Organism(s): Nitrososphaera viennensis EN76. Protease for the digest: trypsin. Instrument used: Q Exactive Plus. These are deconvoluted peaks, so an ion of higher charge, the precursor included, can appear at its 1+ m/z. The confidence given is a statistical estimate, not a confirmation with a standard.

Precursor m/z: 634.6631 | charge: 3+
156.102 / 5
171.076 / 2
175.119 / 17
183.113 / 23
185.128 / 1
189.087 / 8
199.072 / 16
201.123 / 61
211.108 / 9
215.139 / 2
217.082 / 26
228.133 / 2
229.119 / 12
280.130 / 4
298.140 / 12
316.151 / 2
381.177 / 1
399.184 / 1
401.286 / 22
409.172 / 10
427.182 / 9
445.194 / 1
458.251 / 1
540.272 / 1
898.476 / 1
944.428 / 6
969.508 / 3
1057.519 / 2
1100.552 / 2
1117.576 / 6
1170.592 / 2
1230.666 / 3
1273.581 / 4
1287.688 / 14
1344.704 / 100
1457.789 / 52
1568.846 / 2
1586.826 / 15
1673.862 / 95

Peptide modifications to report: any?
No modifications to list.

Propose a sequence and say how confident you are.
1. EVSELGGLMANREDILR (0.99)

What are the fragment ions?
ion	m/z
y1	175.119
int. SE-CO	189.087
int. SE-H2O	199.072
a2	201.123
b2-H2O	211.108
int. SE	217.082
int. LGG	228.133
b2	229.119
b3-H2O	298.140
b3	316.151
y3	401.286
b4-H2O	427.182
b4	445.194
y7^2	458.251
b5-H2O	540.272
y7-NH3	898.476
y8-NH3	969.508
y9-NH3	1100.552
y9	1117.576
y10	1230.666
y11	1287.688
y12	1344.704
y13	1457.789
y14	1586.826
y15	1673.862

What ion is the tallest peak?
m/z 1344.704, ion y12, the last 12 residues (GGLMANREDILR), charge 1+.

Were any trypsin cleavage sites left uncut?
Yes; the enzyme missed 1, after R12.

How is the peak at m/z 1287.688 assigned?
What appears at m/z 1287.688 is y11, namely the last 11 residues (GLMANREDILR), charge 1+.